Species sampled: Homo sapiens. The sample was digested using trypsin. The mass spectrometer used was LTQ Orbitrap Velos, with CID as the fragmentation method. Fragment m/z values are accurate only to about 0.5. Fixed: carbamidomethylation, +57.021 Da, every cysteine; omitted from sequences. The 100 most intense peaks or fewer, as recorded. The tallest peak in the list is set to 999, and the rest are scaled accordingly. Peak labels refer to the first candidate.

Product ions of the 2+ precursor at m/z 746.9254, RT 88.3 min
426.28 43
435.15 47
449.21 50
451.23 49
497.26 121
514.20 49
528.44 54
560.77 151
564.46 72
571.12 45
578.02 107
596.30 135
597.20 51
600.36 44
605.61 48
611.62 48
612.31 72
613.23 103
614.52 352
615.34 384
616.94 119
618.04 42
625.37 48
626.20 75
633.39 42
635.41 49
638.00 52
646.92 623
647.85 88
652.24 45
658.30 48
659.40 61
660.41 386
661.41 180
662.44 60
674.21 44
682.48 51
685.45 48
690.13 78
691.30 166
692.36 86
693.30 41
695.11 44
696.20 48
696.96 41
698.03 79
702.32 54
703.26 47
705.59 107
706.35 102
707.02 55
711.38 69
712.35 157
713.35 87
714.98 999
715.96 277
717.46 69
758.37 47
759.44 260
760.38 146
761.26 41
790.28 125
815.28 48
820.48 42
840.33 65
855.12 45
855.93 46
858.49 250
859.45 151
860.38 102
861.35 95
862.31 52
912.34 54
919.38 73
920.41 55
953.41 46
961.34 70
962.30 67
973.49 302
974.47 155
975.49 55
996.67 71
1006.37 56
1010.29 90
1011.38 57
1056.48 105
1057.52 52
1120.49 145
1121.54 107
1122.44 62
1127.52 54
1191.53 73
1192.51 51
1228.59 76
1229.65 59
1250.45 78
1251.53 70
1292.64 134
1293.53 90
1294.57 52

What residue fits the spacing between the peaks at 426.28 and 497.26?
The separation is 70.98, consistent with alanine (A) at residue mass 71.04.

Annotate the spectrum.
m/z 426.28: y3
m/z 497.26: y4
m/z 560.77: y9²⁺
m/z 596.30: y10²⁺
m/z 646.92: y11²⁺
m/z 660.41: y5
m/z 661.41: y5 M+1
m/z 759.44: y6
m/z 760.38: y6 M+1
m/z 815.28: b8-H2O
m/z 858.49: y7
m/z 859.45: y7 M+1
m/z 973.49: y8
m/z 974.47: y8 M+1
m/z 1120.49: y9
m/z 1121.54: y9 M+1
m/z 1191.53: y10
m/z 1192.51: y10 M+1
m/z 1292.64: y11
m/z 1293.53: y11 M+1

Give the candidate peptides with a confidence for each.
TVTAM[Oxidation]DVVYALK[Label:2H(4)]R[Label:13C(6)]
ID confidence: 99%

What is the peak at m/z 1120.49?
Ion: y9. m/z: 1120.49. Corresponds to the last 9 residues (MDVVYALKR), charge 1+.

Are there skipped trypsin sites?
Zero missed sites.

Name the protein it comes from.
Histone H4 (H4C1, P62805), residues 81 to 93.

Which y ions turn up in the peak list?
y3, y4, y5, y6, y7, y8, y9, y10 and y11.